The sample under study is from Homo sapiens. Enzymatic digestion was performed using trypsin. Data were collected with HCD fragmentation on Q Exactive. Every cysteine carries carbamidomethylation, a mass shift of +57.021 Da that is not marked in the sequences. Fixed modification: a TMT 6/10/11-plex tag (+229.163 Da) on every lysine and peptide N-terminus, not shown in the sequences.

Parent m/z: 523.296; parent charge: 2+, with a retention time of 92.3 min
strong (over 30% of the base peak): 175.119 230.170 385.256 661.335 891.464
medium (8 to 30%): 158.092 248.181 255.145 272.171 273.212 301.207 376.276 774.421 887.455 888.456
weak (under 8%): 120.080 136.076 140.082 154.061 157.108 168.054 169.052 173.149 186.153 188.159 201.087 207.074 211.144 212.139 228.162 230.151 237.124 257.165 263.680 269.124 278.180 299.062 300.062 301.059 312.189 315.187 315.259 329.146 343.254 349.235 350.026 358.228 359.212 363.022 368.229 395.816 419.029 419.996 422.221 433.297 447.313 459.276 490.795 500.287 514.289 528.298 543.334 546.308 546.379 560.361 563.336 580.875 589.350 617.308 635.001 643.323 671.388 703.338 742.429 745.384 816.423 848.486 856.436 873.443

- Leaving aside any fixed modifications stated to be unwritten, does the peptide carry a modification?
  No modifications to list.

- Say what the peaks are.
  m/z 175.119: y1 +R
m/z 272.171: y2 +P
m/z 385.256: y3 +L
m/z 500.287: y4 +D
m/z 745.384: y7 +GTS
m/z 301.207: b1 +A
m/z 358.228: b2 +G
m/z 459.276: b3 +T
m/z 546.308: b4 +S
m/z 661.335: b5 +D
m/z 774.421: b6 +L
m/z 157.108: y1-H2O
m/z 158.092: y1-NH3
m/z 255.145: y2-NH3
m/z 368.229: y3-NH3
m/z 528.298: b4-H2O
m/z 643.323: b5-H2O
m/z 273.212: a1
m/z 514.289: p-H2O++
m/z 211.144: int. LP
m/z 230.170: cleaved tag

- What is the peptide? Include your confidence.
  AGTSDLPR [99%]

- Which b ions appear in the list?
  b1, b2, b3, b4, b5 and b6.

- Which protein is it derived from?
  Protein Shroom2 (SHROOM2, Q13796), residues 861 to 868.

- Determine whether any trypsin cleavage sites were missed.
  None were missed.

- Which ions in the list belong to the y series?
  y1, y2, y3, y4 and y7.